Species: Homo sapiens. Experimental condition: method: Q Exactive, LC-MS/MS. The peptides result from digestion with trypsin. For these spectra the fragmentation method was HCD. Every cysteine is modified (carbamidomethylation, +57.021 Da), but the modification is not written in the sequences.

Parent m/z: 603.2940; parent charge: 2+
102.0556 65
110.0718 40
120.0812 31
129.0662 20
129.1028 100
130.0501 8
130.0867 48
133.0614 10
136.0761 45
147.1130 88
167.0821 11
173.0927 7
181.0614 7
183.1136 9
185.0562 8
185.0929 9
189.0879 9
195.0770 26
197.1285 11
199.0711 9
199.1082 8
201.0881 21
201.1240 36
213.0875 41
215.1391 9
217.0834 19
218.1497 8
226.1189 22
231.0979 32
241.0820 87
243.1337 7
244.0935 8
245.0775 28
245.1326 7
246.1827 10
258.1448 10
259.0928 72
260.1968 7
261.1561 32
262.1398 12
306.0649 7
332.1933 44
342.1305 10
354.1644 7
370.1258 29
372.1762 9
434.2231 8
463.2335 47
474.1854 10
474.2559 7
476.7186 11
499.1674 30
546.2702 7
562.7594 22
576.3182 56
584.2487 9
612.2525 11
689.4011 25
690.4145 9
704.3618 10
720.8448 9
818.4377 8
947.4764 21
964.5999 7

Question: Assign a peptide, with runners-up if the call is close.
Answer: EEEEILMANK [secure]

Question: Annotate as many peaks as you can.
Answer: 102.0556 = a1, 129.1028 = y1-18, 130.0867 = y1-17, 147.1130 = y1, 215.1391 = internal-EI-28, 231.0979 = a2, 241.0820 = b2-18, 243.1337 = internal-EI, 245.1326 = internal-LM, 259.0928 = b2, 261.1561 = y2, 332.1933 = y3, 354.1644 = internal-EEI-18, 370.1258 = b3-18, 372.1762 = internal-EEI, 463.2335 = y4, 499.1674 = b4-18, 576.3182 = y5, 612.2525 = b5-18, 689.4011 = y6, 818.4377 = y7

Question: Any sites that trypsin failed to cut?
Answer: No missed sites.